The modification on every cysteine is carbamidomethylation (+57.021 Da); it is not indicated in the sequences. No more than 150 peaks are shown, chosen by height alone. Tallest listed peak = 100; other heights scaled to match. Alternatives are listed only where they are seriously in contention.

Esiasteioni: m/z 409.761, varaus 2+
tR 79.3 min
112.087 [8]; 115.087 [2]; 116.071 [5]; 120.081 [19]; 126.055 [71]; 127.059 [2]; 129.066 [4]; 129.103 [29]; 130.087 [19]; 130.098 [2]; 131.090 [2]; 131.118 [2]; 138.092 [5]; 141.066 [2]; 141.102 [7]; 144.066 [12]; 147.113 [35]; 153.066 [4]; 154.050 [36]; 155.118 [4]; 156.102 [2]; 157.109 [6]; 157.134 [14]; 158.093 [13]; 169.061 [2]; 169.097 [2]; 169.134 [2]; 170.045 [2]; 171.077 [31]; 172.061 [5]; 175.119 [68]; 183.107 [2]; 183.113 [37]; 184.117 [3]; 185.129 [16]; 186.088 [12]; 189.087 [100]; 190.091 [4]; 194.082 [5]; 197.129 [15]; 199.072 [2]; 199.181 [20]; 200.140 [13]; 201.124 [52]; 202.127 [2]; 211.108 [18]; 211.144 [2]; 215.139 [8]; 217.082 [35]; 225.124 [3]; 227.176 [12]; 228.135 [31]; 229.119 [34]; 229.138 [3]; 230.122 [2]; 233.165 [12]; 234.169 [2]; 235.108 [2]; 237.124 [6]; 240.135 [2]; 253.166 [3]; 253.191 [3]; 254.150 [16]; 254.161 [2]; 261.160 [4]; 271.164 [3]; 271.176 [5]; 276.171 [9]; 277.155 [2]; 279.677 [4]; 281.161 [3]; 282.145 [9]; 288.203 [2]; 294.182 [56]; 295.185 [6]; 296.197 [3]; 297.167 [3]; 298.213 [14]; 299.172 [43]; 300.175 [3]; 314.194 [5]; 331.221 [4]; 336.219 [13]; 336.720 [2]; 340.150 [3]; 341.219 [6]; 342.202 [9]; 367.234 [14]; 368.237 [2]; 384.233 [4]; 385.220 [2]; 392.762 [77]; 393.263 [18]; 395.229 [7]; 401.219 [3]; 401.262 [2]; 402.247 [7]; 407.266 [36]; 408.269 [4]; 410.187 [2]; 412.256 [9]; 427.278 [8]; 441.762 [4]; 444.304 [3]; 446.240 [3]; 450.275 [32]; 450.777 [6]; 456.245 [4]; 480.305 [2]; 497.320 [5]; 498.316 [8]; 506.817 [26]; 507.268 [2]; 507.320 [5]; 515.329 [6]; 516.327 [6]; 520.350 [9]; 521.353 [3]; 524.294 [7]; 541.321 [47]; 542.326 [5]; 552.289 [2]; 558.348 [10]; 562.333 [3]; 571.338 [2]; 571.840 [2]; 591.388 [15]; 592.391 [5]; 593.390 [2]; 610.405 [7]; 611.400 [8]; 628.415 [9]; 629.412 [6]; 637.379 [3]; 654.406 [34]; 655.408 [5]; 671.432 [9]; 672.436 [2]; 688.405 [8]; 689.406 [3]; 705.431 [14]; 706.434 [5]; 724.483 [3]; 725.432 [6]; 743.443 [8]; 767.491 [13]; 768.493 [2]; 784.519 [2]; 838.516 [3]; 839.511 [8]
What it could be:
  LNAILFK, probability 99%
PTMs: none; Molecular formula: C40H67N9O9; Backbone bonds with an ion: 6 of 6; Taxon: Mus musculus; Order not shown by the fragments: none
Fragment annotation:
Imm-F	120.081
y1-H2O	129.103
y1-NH3	130.087
y1-NH3 M+1	131.090
y1	147.113
a2	200.140
b2-NH3	211.108
b2	228.135
b2 M+1	229.138
a3	271.176
y2-H2O	276.171
y2-NH3	277.155
b3-H2O	281.161
b3-NH3	282.145
y2	294.182
y2 M+1	295.185
y5++	296.197
internal AIL	298.213
b3	299.172
b3 M+1	300.175
b4-NH3	395.229
y3	407.266
y3 M+1	408.269
b4	412.256
y4	520.350
y4 M+1	521.353
y5	591.388
y5 M+1	592.391
y5 M+2	593.390
y6-NH3	688.405
y6-NH3 M+1	689.406
y6	705.431
y6 M+1	706.434
Likely co-fragmented peptide: SEIDLLNIRR [z=3] - y1 175.119, b2 217.082, y2 331.221, y3 444.304, y4 558.348, y5 671.432, y6 784.519

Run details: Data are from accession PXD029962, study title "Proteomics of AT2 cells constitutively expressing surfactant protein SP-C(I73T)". Origin (species): Mus musculus. Conditions of this sample: strain: C57BL/6J; material: isolated lung alveolar type 2 cells; genotype: Sftpc I73T knock-in with Emc3 deletion in AT2 cells (I73T/CreERT;Emc3 flox/flox). The enzyme used for digestion was trypsin. Mass spectrometer Q Exactive HF, fragmentation HCD.